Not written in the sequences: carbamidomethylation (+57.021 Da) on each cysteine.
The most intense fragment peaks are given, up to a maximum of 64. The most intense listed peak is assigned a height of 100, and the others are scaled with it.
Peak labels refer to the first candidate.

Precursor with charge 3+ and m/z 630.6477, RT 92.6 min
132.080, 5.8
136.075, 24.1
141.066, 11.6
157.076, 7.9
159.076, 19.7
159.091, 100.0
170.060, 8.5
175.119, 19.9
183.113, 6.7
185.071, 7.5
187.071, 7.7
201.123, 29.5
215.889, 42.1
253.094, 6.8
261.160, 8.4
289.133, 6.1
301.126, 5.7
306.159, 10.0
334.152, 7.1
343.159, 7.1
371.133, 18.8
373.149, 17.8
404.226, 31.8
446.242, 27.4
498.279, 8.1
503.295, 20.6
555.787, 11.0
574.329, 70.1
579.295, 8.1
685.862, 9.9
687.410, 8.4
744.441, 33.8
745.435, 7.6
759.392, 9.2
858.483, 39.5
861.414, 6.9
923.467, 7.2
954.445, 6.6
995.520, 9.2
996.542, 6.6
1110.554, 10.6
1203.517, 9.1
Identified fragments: 175.12 y1 +R | 404.23 y4 +TGA | 503.30 y5 +V | 574.33 y6 +A | 687.41 y7 +I | 744.44 y8 +G | 858.48 y9 +N | 995.52 y10 +H | 498.28 y10++ | 1110.55 y11 +D | 555.79 y11++ | 685.86 y13++ +LF | 759.39 y14++ +F | 187.07 b2 +GE | 373.15 b3 +W | 1203.52 b10 | 159.08 a2 | 183.11 internal-VT-H2O | 201.12 internal-VT | 253.09 internal-DH | 261.16 internal-FL | 306.16 internal-WF-CO | 334.15 internal-WF | 159.09 W immonium
Likeliest peptide: GEWFLFDHNGIAVTGAR - confident, 99%
Formula: C87H124N24O24
Calculated mass: 1888.9220 Da
Bond coverage: 12 of 16
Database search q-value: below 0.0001
Precursor neutral mass: 1888.921 Da

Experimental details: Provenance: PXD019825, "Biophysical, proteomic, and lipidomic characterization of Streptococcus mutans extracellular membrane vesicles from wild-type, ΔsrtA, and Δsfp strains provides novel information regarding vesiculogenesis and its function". The analysed material came from Streptococcus mutans serotype C. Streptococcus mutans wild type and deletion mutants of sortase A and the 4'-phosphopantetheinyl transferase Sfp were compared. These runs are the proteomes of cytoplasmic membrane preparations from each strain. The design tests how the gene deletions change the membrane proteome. Conditions of this sample: material: cytoplasmic membrane; medium: Terleckyj defined medium; genotype: srtA deletion. Cleaved with trypsin. The measurements were made on Q Exactive HF.